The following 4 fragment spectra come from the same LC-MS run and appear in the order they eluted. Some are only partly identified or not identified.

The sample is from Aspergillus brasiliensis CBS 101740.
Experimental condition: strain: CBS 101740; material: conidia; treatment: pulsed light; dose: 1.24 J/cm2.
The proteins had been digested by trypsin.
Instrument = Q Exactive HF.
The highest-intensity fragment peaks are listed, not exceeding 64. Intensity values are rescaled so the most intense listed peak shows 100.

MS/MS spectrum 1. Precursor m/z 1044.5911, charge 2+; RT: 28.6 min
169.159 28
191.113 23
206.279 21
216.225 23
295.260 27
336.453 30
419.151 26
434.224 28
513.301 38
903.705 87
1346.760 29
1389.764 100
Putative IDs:
* VVDKAGKPIIEVEFKGETK via the M+1 peak, 0.60
* other, 0.40
Neutral mass: 2087.168 Da (M+1 peak)
Labelled peaks:
y_4: 434.224
b_5: 513.301
y_12: 1389.764

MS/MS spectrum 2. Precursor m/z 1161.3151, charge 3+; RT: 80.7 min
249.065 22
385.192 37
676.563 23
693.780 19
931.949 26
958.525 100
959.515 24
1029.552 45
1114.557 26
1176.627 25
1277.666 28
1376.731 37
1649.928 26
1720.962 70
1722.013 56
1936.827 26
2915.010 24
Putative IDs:
* ISGIGTVPVGRVETGIIAPGMVVTFAPANVTTEVK via the M+1 peak, 0.60
* other, 0.40
Neutral mass: 3480.923 Da (M+1 peak)
Labelled peaks:
y_9: 958.525
y_10: 1029.552
y_11: 1176.627
y_12: 1277.666
y_13: 1376.731
b_17: 1649.928
b_18: 1720.962

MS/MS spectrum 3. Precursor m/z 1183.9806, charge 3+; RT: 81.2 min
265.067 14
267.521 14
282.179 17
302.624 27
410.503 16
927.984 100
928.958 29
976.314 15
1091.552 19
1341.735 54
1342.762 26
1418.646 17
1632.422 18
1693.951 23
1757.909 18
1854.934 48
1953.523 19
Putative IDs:
* KLVGNAQLEFVAAPALAPPEVQVNPELLAEYEK via the M+2 peak, 0.60
* other, 0.40
Neutral mass: 3548.920 Da (M+2 peak)
Labelled peaks:
int. PAL: 282.179
y_16(2+): 927.984
y_9: 1091.552
b_13: 1341.735
b_17: 1693.951
y_15: 1757.909
y_16: 1854.934

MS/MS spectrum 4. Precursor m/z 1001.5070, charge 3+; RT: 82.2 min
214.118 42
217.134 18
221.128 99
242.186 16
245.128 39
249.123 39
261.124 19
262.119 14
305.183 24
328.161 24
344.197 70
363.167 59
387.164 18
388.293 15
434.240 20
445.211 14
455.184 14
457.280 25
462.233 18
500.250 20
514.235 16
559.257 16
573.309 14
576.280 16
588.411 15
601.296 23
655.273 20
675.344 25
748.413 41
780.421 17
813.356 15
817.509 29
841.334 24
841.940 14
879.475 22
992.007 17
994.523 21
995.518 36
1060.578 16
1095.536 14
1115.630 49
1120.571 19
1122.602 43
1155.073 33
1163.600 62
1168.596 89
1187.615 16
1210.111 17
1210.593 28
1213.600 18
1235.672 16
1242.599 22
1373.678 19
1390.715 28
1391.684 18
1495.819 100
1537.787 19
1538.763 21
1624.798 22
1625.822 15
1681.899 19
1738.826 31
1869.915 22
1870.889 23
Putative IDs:
* TFNVNVPFVLMNSFNTDQDTQSIIKK via the M+2 peak, 0.95
PTMs: none
Elemental formula: C134H210N34O42S
Monoisotopic mass: 2999.5063 Da
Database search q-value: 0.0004
Protein's organism: Aspergillus brasiliensis
Neutral mass: 3001.499 Da (M+2 peak)
Residues whose order the peaks leave open: T1-F2, P7-V9, M11-N12, N15-D19, T20-Q21, S22-I23, I24-K26
Labelled peaks:
a_2: 221.128
b_2: 249.123
int. NVN: 328.161
int. VPF: 344.197
b_3: 363.167
y_3: 388.293
a_4: 434.240
b_4-17: 445.211
int. PFVL: 457.280
b_4: 462.233
b_5-17: 559.257
b_5: 576.280
y_5: 588.411
b_6: 675.344
y_7: 817.509
y_17(2+): 992.007
y_20-17(2+): 1155.073
y_20(2+): 1163.600
y_12-17: 1373.678
y_12: 1390.715
y_13: 1537.787
y_14: 1624.798
y_16: 1869.915